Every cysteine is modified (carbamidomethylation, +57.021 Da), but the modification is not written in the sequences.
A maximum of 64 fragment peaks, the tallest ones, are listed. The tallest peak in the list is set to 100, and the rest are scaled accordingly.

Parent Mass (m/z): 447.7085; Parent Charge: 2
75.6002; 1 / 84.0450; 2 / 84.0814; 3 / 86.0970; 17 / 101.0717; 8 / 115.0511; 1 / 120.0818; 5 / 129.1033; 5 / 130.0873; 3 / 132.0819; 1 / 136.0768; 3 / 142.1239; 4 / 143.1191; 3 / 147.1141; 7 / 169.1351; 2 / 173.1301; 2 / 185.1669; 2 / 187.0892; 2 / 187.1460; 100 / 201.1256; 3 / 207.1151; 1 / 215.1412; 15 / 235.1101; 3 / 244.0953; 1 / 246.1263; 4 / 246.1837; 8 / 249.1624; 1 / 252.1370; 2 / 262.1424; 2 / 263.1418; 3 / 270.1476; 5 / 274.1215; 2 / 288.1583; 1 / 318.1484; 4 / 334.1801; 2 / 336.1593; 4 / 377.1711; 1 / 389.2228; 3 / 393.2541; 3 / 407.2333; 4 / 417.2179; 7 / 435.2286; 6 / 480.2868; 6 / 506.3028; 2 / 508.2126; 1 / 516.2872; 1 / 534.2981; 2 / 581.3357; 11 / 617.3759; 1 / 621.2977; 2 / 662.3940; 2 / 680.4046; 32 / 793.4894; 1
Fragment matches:
147.1141,y1
262.1424,y2
377.1711,y3
508.2126,y4
621.2977,y5
274.1215,b2
129.1033,y1-H2O
130.0873,y1-NH3
246.1263,a2
84.0814,imm(K-NH3)
86.0970,imm(L/I)
Interpretation: SWLMDDK
ID confidence: 90%
Modifications: none | Chemical formula: C39H59N9O13S | Theoretical neutral mass: 893.3953 Da | Mass error: +8.0 ppm | Protein's organism: Saccharomyces cerevisiae

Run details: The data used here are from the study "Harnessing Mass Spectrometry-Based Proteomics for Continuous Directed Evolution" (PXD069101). Taxonomy: Saccharomyces cerevisiae. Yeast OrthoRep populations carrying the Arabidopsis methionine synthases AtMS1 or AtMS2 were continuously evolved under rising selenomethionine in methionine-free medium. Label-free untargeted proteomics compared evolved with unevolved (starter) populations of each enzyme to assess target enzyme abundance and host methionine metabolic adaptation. Sample conditions: method: nano C18 LC, Orbitrap Fusion DDA, label-free. Enzymatic digestion was performed using trypsin. Dissociation method: HCD.